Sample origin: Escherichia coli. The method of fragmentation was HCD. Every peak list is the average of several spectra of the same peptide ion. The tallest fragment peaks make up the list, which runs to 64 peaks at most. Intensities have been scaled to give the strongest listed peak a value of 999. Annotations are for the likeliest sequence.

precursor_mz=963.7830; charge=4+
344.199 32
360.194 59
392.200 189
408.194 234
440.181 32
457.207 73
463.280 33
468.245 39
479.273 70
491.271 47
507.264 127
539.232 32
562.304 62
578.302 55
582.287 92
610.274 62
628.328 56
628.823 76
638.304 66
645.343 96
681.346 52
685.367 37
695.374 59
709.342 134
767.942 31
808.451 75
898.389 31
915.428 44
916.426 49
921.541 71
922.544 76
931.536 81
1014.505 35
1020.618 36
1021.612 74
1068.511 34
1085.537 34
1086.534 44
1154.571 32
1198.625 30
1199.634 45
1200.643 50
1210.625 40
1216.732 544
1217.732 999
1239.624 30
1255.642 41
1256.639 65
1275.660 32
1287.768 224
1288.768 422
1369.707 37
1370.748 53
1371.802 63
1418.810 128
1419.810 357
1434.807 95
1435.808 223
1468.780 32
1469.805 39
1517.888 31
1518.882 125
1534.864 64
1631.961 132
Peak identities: 468.245 -> y_4, 582.287 -> y_5 +N, 695.374 -> y_6 +I, 808.451 -> y_7 +L, 921.541 -> y_8 +L, 1020.618 -> y_9 +V, 1216.732 -> y_11 +PV, 1287.768 -> y_12 +A, 1418.810 -> y_13 +M, 1517.888 -> y_14 +V, 1198.625 -> b_11, 344.199 -> internal LVM, 360.194 -> internal M[Oxidation]LV, 408.194 -> internal FM[Oxidation]L, 507.264 -> internal FM[Oxidation]LV, 922.544 -> y_8 isotope
Peptide call: PNAFQQGISRVSM[Oxidation]LLIRFM[Oxidation]LVMAPVVLLINGYTK [75%]; PNAFQQGISRVSM[Oxidation]LLIRFMLVM[Oxidation]APVVLLINGYTK [10%]; PNAFQQGISRVSMLLIRFM[Oxidation]LVM[Oxidation]APVVLLINGYTK [5%]
Protein: Magnesium-transporting ATPase, P-type 1 (mgtA, P0ABB8)